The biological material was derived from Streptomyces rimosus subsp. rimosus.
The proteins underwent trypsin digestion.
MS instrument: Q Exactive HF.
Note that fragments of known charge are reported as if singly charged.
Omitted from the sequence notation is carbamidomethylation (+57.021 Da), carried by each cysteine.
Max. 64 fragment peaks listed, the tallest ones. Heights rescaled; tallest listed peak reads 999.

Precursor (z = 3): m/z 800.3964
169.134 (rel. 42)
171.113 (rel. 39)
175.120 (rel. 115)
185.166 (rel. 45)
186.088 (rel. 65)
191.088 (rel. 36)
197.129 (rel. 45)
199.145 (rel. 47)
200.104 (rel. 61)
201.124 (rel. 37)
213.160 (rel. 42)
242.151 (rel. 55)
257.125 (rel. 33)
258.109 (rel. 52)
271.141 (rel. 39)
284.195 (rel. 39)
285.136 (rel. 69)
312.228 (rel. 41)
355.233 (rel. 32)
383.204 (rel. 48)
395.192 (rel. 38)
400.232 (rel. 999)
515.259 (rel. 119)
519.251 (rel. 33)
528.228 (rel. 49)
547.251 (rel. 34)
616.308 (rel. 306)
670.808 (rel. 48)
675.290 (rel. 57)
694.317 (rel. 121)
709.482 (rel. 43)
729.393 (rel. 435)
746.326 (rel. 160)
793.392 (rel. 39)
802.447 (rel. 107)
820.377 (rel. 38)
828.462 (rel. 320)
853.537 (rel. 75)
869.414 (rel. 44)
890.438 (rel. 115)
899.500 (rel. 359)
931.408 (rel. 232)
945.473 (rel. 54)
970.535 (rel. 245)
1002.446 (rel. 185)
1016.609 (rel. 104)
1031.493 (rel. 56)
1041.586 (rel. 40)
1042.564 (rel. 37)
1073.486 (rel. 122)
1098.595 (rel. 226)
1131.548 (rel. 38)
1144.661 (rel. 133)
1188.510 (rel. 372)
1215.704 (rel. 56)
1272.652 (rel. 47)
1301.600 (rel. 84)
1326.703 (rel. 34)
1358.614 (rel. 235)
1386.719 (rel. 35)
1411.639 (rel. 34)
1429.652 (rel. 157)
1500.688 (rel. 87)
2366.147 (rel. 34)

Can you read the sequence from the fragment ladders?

Precursor m/z 800.3964 at 3+ works out to 2398.167 Da neutral mass.

Beginning at water plus a proton (19.018), read the y ions from the C-terminus:
y1 175.120: +156.102 = R
y? 400.232: +225.112 = tentatively P + Q, order unknown
y? 515.259: +115.027 = D
y? 616.308: +101.049 = T
y? 729.393: +113.085 = L/I
y? 828.462: +99.069 = V
y? 899.500: +71.038 = A
y? 970.535: +71.035 = A
y? 1098.595: +128.060 = tentatively Q, or A + G, order unknown
y? 1326.703: +228.108 = tentatively D + L/I, or E + V, or M + P, order unknown
How far from the last y ion to MH+? 1072.47 = a stretch that the mass alone does not identify

With a proton (1.007) as the starting point, the b ladder from the N-terminus reads:
b2 285.136: +284.129 = tentatively F + H, order unknown
b? 528.228: +243.092 = tentatively D + Q, or E + N, or G + W, order unknown
b? 675.290: +147.062 = F
b? 746.326: +71.036 = A
b? 931.408: +185.082 = tentatively A + N, or G + Q, order unknown
b? 1002.446: +71.038 = A
b? 1073.486: +71.040 = A
b? 1188.510: +115.024 = D
b? 1301.600: +113.090 = L/I
b? 1358.614: +57.014 = G
b? 1429.652: +71.038 = A
b? 1500.688: +71.036 = A

These steps get as far as [gap 284.129][gap 243.092]FA[gap 185.082]AADLGAAAVLTD[gap 225.112]R, leaving the gaps open. Any L could be I.

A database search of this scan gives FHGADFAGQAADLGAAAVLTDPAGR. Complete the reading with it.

284.129: FH, 284.127 by calculation
243.092: GAD, 243.086 by calculation
185.082: GQ, 185.080 by calculation
225.112: PAG, 225.111 by calculation
Peptide mass: 2398.167 Da (calculated).

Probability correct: 0.99
Labelled peaks:
175.120 y1
400.232 y4
515.259 y5
616.308 y6
729.393 y7
828.462 y8
899.500 y9
970.535 y10
1098.595 y12
1326.703 y14
285.136 b2
528.228 b5
675.290 b6
746.326 b7
931.408 b9
1002.446 b10
1073.486 b11
1188.510 b12
1301.600 b13
1358.614 b14
1429.652 b15
1500.688 b16
383.204 y4-NH3
670.808 b14-H2O 2+
1411.639 b15-H2O
171.113 int. LG
185.166 int. VL-CO
186.088 int. GQ
200.104 int. QA
213.160 int. VL
242.151 int. LGA
257.125 int. AGQ
258.109 int. AAD
271.141 int. QAA
284.195 int. AVL
355.233 int. AAVL